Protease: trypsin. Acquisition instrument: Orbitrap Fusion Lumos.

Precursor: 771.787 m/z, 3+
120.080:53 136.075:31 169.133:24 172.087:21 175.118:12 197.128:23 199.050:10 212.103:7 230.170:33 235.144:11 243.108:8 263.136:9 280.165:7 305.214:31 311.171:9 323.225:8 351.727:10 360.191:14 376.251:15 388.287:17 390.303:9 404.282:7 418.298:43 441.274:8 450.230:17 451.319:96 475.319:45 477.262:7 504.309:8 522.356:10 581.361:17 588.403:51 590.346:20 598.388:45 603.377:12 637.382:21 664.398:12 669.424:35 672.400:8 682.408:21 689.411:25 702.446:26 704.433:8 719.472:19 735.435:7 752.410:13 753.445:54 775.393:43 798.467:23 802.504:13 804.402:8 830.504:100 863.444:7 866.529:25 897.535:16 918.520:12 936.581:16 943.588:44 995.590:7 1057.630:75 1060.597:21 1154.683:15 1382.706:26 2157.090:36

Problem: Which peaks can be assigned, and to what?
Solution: 451.32 (y1 +K[TMTpro]), 598.39 (y2 +F), 669.42 (y3 +A), 798.47 (y4 +E), 897.54 (y5 +V), 1060.60 (y6 +Y), 418.30 (b1 +[TMTpro]-L), 475.32 (b2 +G), 588.40 (b3 +I), 702.45 (b4 +N), 830.50 (b5 +Q), 943.59 (b6 +I), 1057.63 (b7 +N), 1154.68 (b8 +P), 581.36 (y2-NH3), 390.30 (a1), 802.50 (a5), 169.13 (int. PV-CO), 197.13 (int. PV), 212.10 (int. NP), 235.14 (int. VY-CO), 243.11 (int. NQ), 263.14 (int. VY), 311.17 (int. NPV), 360.19 (int. PVY), 120.08 (Imm-F), 136.08 (Imm-Y), 305.21 (cleaved tag)

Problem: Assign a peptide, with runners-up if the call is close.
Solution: [TMTpro]-LGINQINPVYVEAFK[TMTpro] - 0.99

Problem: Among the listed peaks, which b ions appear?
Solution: b1, b2, b3, b4, b5, b6, b7 and b8.